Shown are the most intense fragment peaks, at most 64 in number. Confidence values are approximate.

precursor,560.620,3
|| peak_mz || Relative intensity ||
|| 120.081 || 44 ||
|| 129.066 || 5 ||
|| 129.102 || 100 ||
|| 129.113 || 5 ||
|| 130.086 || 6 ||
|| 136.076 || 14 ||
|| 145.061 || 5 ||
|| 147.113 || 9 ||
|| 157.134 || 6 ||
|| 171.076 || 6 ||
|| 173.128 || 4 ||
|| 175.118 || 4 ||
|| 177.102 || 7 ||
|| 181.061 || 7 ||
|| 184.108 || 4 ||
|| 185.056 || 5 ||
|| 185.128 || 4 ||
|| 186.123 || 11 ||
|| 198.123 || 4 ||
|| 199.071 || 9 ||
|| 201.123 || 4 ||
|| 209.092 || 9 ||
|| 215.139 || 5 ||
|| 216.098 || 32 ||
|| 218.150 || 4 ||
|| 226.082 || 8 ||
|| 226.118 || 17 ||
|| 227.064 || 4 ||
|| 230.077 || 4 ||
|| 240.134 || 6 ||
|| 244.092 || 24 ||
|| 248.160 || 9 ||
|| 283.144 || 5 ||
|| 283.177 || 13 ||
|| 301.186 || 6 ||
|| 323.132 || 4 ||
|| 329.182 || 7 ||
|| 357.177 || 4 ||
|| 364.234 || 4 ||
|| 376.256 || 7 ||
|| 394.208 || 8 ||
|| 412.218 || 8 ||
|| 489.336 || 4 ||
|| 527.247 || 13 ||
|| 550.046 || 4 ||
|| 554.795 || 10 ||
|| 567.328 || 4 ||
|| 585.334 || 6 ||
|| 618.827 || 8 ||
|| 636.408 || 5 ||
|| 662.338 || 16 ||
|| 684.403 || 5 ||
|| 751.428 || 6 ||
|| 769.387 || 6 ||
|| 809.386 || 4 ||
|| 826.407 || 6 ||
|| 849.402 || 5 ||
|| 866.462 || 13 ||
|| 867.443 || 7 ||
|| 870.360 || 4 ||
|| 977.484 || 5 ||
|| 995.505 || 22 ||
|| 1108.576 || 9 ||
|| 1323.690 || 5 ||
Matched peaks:
147.113,y1
248.160,y2
376.256,y3
489.336,y4
636.408,y5
751.428,y6
866.462,y7
995.505,y8
554.795,y9(2+)
618.827,y11(2+)
1323.690,y12
662.338,y12(2+)
244.092,b2
357.177,b3
129.102,y1-H2O
130.086,y1-NH3
977.484,y8-H2O
226.082,b2-H2O
227.064,b2-NH3
216.098,a2
329.182,a3
129.066,internal GA
145.061,internal SG
157.134,internal AL-CO
173.128,internal IS-CO
185.128,internal AL
201.123,internal IS
120.081,imm(F)
Proposed peptides: {"NEISGALEDDFLKTK": "confident"}
Modifications: none
Calculated mass: 1678.8414 Da
Matched intensity: 61%
Bonds covered: 12 of 14
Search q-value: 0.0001
Species: Mus musculus

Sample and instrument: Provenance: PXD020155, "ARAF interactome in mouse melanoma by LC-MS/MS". Species sampled: Mus musculus. Conditions of this sample: strain: NRAS-mutated mouse melanoma cells; material: cultured melanoma cells; medium: HAM F-12 with 10% fetal bovine serum; extract: anti-ARAF immunoprecipitation, on-bead tryptic digest. The digesting enzyme was trypsin. Note that the data were acquired on Q Exactive HF-X with HCD fragmentation.